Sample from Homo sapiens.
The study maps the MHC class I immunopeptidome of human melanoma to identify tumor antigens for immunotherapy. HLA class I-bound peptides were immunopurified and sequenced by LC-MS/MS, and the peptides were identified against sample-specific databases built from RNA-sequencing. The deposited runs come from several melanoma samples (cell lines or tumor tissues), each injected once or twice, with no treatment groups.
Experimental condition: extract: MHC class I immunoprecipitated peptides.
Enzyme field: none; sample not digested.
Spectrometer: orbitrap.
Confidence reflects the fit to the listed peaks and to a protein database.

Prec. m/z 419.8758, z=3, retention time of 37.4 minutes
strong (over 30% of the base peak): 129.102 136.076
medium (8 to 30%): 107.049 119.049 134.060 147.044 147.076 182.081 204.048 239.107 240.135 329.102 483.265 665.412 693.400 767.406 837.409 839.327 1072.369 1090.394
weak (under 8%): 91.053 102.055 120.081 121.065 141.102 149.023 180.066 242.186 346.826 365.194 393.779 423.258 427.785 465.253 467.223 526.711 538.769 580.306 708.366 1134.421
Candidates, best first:
1) YEKEQLREY	0.99
Precursor error: +1.5 ppm
Explained intensity: 32%
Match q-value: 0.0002
Organism: Homo sapiens
Neutral mass: 1256.606 Da
Residues whose order the peaks leave open: Y1-K3, R7-E8
Peak annotations: {"182.081": "y(1)", "467.223": "y(3)", "580.306": "y(4)", "708.366": "y(5)", "837.409": "y(6)", "538.769": "b(8)(2+)", "102.055": "imm(E)", "136.076": "imm(Y)"}